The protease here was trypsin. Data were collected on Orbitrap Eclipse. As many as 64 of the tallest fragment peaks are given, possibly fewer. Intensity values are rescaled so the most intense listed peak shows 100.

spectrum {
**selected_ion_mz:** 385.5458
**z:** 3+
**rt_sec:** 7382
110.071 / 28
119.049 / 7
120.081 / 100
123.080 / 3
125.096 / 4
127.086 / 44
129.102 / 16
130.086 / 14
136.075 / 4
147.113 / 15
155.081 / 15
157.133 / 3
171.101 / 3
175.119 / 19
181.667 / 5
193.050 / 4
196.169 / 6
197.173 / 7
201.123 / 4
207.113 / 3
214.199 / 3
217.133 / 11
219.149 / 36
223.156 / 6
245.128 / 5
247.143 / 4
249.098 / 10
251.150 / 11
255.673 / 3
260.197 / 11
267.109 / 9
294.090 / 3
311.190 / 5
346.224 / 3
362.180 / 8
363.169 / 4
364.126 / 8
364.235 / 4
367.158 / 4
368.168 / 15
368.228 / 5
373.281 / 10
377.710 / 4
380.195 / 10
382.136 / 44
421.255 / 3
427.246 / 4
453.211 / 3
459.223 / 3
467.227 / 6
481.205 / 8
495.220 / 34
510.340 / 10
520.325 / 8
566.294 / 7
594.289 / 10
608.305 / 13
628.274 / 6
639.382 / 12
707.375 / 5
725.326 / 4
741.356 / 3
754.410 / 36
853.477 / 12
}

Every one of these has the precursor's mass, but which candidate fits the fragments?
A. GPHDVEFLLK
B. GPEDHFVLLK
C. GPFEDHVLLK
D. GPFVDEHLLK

Choice D, GPFVDEHLLK. b and y ions matched to peaks: 4 for A, 4 for B, 6 for C and 11 for D.

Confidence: 99%
Labelled peaks: imm(H) at 110.071, imm(F) at 120.081, a2 at 127.086, y1-18 at 129.102, y1-17 at 130.086, y1 at 147.113, b2 at 155.081, internal PF-28 at 217.133, internal FV-28 at 219.149, internal HL-28 at 223.156, internal PF at 245.128, internal FV at 247.143, internal EH-18 at 249.098, internal HL at 251.150, y4(2+) at 255.673, y2 at 260.197, internal EH at 267.109, y5-18(2+) at 311.190, internal EHL-18 at 362.180, internal DEH-18 at 364.126, internal HLL at 364.235, y3 at 373.281, y6(2+) at 377.710, internal EHL at 380.195, internal DEH at 382.136, y7(2+) at 427.246, internal PFVD at 459.223, internal VDEH at 481.205, internal DEHL at 495.220, y4 at 510.340, y5 at 639.382, internal PFVDEH at 725.326, y6 at 754.410, y7 at 853.477